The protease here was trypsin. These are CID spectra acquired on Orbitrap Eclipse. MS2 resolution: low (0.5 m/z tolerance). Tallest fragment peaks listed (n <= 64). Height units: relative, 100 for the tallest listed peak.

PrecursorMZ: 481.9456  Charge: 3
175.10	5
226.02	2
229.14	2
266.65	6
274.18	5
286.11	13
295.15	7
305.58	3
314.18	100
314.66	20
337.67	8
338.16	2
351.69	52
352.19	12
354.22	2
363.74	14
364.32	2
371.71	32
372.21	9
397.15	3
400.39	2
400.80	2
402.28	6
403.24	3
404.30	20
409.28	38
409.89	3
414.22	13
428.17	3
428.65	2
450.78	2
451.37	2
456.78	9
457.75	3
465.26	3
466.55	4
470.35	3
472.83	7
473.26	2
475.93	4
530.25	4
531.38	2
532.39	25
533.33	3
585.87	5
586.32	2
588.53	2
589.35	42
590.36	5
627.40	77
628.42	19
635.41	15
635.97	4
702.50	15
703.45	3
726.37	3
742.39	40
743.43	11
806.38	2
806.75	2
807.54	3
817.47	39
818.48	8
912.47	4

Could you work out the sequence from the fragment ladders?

The precursor sits at m/z 481.9456 with charge 3+, so the neutral mass is 1442.815 Da.

y ions, from the C-terminus, starting at water plus a proton (19.018):
y1 175.10: +156.08 = R
y2 274.18: +99.08 = V
y3 402.28: +128.10 = Q
y4 530.25: +127.97 = Q
y5 627.40: +97.15 = P
y6 742.39: +114.99 = D
y8 912.47: +170.08 = a gap consistent with A + V, or G + L/I
Taking the last y ion from MH+ leaves 531.35 = a gap consistent with A + R, or L/I + N, or Q + V, after taking off the terminal +304.21

b ladder as read from the N-terminus, with a proton (1.007) as the base:
b1 404.30: +403.29 = V with the terminal +304.21
b2 532.39: +128.09 = Q
b3 589.35: +56.96 = G
b4 702.50: +113.15 = L/I
b5 817.47: +114.97 = D

Matched to [+304.2071]-VQGLDPQQVR, 1442.817 Da calc. The masses do not tell L from I, so that choice is not read from the ladders.

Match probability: 0.99
Marked peaks:
175.10	y1
274.18	y2
314.18	y5²⁺
351.69	b4²⁺
371.71	y6²⁺
402.28	y3
404.30	b1
409.28	b5²⁺
428.17	y7²⁺
456.78	y8²⁺
530.25	y4
532.39	b2
533.33	b2 13C
585.87	b8²⁺
589.35	b3
590.36	b3 13C
627.40	y5
628.42	y5 13C
635.41	b9²⁺
702.50	b4
703.45	b4 13C
742.39	y6
743.43	y6 13C
817.47	b5
818.48	b5 13C
912.47	y8